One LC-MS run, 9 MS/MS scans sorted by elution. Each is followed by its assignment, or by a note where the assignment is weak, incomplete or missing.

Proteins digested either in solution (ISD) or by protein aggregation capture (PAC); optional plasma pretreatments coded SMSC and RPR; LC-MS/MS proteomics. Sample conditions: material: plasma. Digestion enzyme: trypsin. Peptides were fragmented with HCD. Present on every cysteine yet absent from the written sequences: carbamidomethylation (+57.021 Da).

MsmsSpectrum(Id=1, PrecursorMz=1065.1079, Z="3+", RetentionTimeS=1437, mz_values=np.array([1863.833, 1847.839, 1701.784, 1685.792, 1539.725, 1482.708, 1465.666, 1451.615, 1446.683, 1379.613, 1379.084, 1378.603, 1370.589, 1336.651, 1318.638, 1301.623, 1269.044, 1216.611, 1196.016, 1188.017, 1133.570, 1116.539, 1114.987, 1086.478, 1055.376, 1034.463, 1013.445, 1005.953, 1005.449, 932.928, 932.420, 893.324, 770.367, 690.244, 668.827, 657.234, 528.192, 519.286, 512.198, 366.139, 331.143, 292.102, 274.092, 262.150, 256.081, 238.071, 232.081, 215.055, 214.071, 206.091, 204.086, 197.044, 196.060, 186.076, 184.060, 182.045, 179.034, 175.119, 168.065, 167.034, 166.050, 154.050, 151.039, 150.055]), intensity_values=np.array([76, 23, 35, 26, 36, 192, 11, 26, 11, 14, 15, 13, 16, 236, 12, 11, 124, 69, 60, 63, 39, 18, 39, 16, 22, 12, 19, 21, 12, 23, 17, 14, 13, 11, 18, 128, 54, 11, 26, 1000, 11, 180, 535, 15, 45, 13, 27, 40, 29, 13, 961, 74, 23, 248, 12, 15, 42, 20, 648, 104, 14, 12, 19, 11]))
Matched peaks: {"y1 +R": 175.12, "y2 +S": 262.15, "y5 +SAV": 519.29, "b3 +GLC": 331.14, "ox HexNAc-2H2O": 168.07, "ox HexNAc-H2O": 186.08, "ox HexNAc": 204.09, "ox NeuAc-H2O": 274.09, "ox NeuAc": 292.10, "ox HexHexNAc": 366.14, "ox HexHexNAcFuc": 512.20, "ox Hex2HexNAc": 528.19, "ox HexHexNAcNeuAc": 657.23, "Y1^2": 668.83, "Y2^2": 770.37, "Y4^2": 932.42, "Y5^2": 1013.45, "Y0": 1133.57, "Y1": 1336.65, "Y1+Fuc": 1482.71, "Y2": 1539.73, "Y2+Fuc": 1685.79, "Y3": 1701.78, "Y4": 1863.83, "Y4^2 iso1": 932.93}
Peptide call: GLCVN[+2059.7349]ASAVSR [strong]
PTMs: an N-glycan of composition HexNAc4Hex5Fuc1NeuAc1 on N5
Chemical formula: C124H209N21O73S
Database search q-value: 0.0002

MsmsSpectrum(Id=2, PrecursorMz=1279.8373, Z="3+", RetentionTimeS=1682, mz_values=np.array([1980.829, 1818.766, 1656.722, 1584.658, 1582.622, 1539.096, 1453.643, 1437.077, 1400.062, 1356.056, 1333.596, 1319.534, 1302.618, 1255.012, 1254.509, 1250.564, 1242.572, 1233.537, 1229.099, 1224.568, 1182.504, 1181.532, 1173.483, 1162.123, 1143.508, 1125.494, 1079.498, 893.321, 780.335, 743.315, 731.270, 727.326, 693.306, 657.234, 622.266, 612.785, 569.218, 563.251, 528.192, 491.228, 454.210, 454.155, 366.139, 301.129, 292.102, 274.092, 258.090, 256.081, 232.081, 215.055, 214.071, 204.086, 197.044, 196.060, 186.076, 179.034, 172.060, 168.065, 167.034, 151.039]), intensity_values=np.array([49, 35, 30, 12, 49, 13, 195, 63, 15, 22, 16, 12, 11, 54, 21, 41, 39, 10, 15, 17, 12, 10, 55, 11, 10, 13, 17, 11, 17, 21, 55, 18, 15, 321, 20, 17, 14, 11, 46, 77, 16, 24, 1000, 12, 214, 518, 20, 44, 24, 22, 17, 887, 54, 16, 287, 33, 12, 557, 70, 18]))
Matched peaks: {"y4": 491.23, "y5 +M": 622.27, "y6 +A": 693.31, "y7 +S": 780.34, "b4-17": 454.21, "b7-17": 743.32, "ox HexNAc-2H2O": 168.07, "ox HexNAc-H2O": 186.08, "ox HexNAc": 204.09, "ox NeuAc-H2O": 274.09, "ox NeuAc": 292.10, "ox HexHexNAc": 366.14, "ox Hex2HexNAc": 528.19, "ox HexHexNAcNeuAc": 657.23, "Y1^2": 727.33, "Y0": 1250.56, "Y1": 1453.64, "Y2": 1656.72, "Y3": 1818.77, "Y4": 1980.83, "internal NW": 301.13}
Peptide call: LGNWSAMPSCK, glycosylated (about 2587 Da of glycan, composition uncertain) [strong]

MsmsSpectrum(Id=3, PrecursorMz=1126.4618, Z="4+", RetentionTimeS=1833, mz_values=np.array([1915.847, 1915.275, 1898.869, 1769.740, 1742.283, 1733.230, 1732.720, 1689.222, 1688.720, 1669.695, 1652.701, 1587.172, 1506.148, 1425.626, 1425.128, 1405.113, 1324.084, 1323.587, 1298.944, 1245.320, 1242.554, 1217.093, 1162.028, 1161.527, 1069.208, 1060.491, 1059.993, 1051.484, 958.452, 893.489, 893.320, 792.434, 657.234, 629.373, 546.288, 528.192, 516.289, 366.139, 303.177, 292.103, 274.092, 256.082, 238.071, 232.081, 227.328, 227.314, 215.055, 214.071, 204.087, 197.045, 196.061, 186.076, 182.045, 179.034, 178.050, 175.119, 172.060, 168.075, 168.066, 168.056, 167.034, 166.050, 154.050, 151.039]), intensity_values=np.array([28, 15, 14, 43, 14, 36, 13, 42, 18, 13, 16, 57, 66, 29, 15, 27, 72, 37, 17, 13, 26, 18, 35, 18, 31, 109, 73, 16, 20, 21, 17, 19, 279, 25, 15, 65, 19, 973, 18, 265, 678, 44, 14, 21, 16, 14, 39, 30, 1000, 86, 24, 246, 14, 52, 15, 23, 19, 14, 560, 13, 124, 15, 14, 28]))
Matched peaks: {"y1 +R": 175.12, "y2 +Q": 303.18, "y4 +NV": 516.29, "y5 +L": 629.37, "y6 +Y": 792.43, "y7 +T": 893.49, "ox HexNAc-2H2O": 168.07, "ox HexNAc-H2O": 186.08, "ox HexNAc": 204.09, "ox NeuAc-H2O": 274.09, "ox NeuAc": 292.10, "ox HexHexNAc": 366.14, "ox Hex2HexNAc": 528.19, "ox HexHexNAcNeuAc": 657.23, "Y0^2": 958.45, "Y1^2": 1059.99, "Y2^2": 1161.53, "Y3^2": 1242.55, "Y4^2": 1323.59, "Y1^2 iso1": 1060.49, "Y2^2 iso1": 1162.03, "Y4^2 iso1": 1324.08}
Peptide call: QDQCIYNTTYLNVQR carrying about 2587 Da of N-glycan of unsettled composition [strong]

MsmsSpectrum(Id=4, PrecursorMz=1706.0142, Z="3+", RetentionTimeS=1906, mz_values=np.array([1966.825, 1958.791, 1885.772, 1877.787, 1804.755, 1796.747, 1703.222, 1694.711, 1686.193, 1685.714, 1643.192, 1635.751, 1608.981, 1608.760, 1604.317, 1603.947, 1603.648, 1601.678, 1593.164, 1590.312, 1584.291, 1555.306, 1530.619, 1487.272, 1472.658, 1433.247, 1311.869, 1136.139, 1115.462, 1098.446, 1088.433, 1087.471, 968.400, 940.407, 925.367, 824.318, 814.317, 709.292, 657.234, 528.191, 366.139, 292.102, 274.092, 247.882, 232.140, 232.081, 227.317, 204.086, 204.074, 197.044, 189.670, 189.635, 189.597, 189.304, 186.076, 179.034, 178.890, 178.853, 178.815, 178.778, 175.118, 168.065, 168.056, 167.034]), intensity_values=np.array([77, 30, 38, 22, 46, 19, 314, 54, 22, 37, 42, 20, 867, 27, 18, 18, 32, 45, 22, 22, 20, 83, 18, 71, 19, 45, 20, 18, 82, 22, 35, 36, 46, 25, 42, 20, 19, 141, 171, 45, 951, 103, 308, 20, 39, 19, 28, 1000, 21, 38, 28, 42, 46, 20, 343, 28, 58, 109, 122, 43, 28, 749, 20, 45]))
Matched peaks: {"y1 +R": 175.12, "y2 +G": 232.14, "y6": 709.29, "y7 +D": 824.32, "y8 +T": 925.37, "y9 +Y": 1088.43, "b10": 968.40, "b11 +F": 1115.46, "b14 +PFL": 1472.66, "b9-17": 814.32, "b11-17": 1098.45, "a10": 940.41, "a11": 1087.47, "ox HexNAc-2H2O": 168.07, "ox HexNAc-H2O": 186.08, "ox HexNAc": 204.09, "ox NeuAc-H2O": 274.09, "ox NeuAc": 292.10, "ox HexHexNAc": 366.14, "ox Hex2HexNAc": 528.19, "ox HexHexNAcNeuAc": 657.23, "Y0^2": 1601.68, "Y1^2": 1703.22, "Y2^2": 1804.76, "Y3^2": 1885.77, "Y4^2": 1966.83}
Peptide call: GGNSNGALCHFPFLYNNHN[+1913.6770]YTDCTSEGR [strong]
PTMs: an N-glycan of composition HexNAc4Hex5NeuAc1 on N19
Chemical formula: C208H311N47O99S2
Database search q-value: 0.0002

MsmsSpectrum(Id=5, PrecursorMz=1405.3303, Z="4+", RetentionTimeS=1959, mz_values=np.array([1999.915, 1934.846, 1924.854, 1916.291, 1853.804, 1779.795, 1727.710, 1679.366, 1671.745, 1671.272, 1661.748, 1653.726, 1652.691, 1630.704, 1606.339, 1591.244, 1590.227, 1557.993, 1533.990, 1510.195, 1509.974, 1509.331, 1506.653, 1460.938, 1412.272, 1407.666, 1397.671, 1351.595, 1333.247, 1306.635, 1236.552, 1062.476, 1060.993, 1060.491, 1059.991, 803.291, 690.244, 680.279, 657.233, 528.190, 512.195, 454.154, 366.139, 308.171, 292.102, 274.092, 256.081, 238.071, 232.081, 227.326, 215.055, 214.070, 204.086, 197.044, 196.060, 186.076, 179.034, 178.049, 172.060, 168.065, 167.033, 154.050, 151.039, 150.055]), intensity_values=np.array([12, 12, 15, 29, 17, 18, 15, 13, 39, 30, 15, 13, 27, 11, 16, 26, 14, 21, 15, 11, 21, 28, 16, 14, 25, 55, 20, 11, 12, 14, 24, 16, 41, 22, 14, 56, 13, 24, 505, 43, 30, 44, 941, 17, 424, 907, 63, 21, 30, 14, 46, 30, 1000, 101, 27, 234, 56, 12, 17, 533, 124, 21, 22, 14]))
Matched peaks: none
Peptide call: none found

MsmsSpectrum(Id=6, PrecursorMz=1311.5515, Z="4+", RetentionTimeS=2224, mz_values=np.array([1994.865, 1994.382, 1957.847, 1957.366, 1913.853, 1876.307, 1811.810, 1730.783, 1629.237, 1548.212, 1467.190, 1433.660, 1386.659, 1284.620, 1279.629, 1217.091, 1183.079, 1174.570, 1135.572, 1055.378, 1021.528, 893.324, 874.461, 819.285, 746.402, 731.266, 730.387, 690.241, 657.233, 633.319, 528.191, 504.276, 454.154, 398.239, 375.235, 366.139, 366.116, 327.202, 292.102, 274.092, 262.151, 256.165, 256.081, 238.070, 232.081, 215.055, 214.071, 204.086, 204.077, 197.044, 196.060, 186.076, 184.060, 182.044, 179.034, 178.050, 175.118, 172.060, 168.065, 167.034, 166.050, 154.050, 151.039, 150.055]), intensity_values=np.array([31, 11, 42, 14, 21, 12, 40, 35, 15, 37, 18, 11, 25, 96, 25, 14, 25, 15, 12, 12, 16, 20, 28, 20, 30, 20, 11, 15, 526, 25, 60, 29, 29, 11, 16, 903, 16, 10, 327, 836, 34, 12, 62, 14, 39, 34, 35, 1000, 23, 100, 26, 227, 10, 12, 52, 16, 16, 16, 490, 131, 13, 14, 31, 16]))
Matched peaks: {"y1 +R": 175.12, "y2 +S": 262.15, "y3 +I": 375.24, "y4 +E": 504.28, "y5 +E": 633.32, "y6 +L": 746.40, "y7 +Q": 874.46, "y8 +F": 1021.53, "y9 +N": 1135.57, "y11 +GS": 1279.63, "b3 +AAL": 256.17, "b4 +A": 327.20, "b5 +A": 398.24, "b8 +FNA": 730.39, "ox HexNAc-2H2O": 168.07, "ox HexNAc-H2O": 186.08, "ox HexNAc": 204.09, "ox NeuAc-H2O": 274.09, "ox NeuAc": 292.10, "ox HexHexNAc": 366.14, "ox Hex2HexNAc": 528.19, "ox HexHexNAcNeuAc": 657.23, "Y0^2": 1183.08, "Y1^2": 1284.62, "Y3^2": 1467.19, "Y4^2": 1548.21, "Y5^2": 1629.24}
Peptide call: AALAAFNAQNNGSNFQLEEISR, glycosylated (about 2878 Da of glycan, composition uncertain) [strong]

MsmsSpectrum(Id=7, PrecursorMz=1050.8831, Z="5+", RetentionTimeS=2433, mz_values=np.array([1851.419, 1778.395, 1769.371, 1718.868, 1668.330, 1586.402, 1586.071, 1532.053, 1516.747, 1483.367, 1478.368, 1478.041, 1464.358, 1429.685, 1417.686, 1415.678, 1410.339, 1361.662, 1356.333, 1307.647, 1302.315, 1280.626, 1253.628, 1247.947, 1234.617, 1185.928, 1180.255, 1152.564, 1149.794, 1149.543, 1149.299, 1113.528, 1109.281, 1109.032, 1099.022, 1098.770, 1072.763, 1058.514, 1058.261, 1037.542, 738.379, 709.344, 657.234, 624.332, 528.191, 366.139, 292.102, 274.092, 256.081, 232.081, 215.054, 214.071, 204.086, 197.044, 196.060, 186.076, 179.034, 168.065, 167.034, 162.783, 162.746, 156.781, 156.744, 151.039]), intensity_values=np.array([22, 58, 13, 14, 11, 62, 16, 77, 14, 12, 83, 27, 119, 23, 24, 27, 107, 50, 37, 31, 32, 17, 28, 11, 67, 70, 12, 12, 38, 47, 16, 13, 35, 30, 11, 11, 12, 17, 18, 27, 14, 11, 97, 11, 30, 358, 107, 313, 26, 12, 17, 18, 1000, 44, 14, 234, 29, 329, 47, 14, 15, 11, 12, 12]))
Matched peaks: {"y5": 624.33, "y6 +N": 738.38, "y8 +WL": 1037.54, "y9 +D": 1152.56, "y10 +Q": 1280.63, "y11 +H": 1417.69, "y11^2": 709.34, "y12 +V": 1516.75, "ox HexNAc-2H2O": 168.07, "ox HexNAc-H2O": 186.08, "ox HexNAc": 204.09, "ox NeuAc-H2O": 274.09, "ox NeuAc": 292.10, "ox HexHexNAc": 366.14, "ox Hex2HexNAc": 528.19, "ox HexHexNAcNeuAc": 657.23, "Y1^3": 1185.93, "Y1+Fuc^3": 1234.62, "Y2^3": 1253.63, "Y2+Fuc^3": 1302.32, "Y3^3": 1307.65, "Y4^3": 1361.66, "Y5^3": 1415.68, "Y1^2": 1778.40, "Y1+Fuc^2": 1851.42}
Peptide call: EEQFN[+1897.6821]STFRVVSVLTVVHQDWLNGKEYK [strong]
PTMs: an N-glycan of composition HexNAc4Hex4Fuc1NeuAc1 on N5
Chemical formula: C225H349N45O98
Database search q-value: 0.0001

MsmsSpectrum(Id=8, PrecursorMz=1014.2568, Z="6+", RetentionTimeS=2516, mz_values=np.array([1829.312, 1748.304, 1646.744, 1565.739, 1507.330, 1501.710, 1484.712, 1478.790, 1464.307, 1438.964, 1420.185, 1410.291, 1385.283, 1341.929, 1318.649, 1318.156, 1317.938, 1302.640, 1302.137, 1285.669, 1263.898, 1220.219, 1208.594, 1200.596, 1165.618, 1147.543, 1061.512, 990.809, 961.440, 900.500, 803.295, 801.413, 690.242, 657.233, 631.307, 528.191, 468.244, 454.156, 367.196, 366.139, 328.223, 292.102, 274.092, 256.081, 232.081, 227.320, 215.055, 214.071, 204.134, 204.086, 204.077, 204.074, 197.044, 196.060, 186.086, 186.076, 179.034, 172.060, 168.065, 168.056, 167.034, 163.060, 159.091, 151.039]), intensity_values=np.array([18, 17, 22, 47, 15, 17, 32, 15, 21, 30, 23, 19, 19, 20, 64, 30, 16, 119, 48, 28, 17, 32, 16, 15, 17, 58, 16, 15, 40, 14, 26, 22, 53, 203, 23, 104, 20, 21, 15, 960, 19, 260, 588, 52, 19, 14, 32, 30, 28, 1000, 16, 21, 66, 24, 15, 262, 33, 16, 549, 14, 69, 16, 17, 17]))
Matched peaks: none
Peptide call: unidentified

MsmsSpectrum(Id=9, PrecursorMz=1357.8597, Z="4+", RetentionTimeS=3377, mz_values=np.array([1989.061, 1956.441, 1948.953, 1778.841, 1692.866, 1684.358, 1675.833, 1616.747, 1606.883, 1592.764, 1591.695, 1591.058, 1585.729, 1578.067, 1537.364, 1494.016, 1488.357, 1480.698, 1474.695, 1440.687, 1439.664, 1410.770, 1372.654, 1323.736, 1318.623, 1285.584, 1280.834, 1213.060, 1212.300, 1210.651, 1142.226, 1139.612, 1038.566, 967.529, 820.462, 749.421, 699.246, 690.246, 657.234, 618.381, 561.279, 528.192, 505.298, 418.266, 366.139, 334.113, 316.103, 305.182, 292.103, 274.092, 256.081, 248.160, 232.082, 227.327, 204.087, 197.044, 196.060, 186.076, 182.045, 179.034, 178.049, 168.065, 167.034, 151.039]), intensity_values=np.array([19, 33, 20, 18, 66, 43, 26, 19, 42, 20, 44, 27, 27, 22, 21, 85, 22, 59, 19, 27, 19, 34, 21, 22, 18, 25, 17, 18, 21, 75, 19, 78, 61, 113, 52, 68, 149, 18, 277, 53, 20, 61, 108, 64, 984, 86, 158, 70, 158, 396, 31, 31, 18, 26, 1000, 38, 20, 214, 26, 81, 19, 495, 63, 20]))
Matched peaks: {"y2 +TK": 248.16, "y3 +G": 305.18, "y4 +L": 418.27, "y5 +S": 505.30, "y6 +L": 618.38, "y7 +M": 749.42, "y8 +A": 820.46, "y9 +F": 967.53, "y10 +A": 1038.57, "y11 +T": 1139.61, "y12 +A": 1210.65, "y13 +I": 1323.74, "y14 +S": 1410.77, "y16 +PV": 1606.88, "b5-17": 561.28, "ox HexNAc-2H2O": 168.07, "ox HexNAc-H2O": 186.08, "ox HexNAc": 204.09, "ox NeuAc-H2O": 274.09, "ox NeuAc": 292.10, "ox HexHexNAc": 366.14, "ox Hex2HexNAc": 528.19, "ox HexHexNAcNeuAc": 657.23, "Y1^2": 1692.87, "Y4^2": 1956.44}
Peptide call: QLAHQSN[+2245.7990]STNIFFSPVSIATAFAMLSLGTK with an M+1 precursor [strong]
PTMs: an N-glycan of composition HexNAc5Hex4NeuAc2 on N7
Chemical formula: C229H364N44O104S
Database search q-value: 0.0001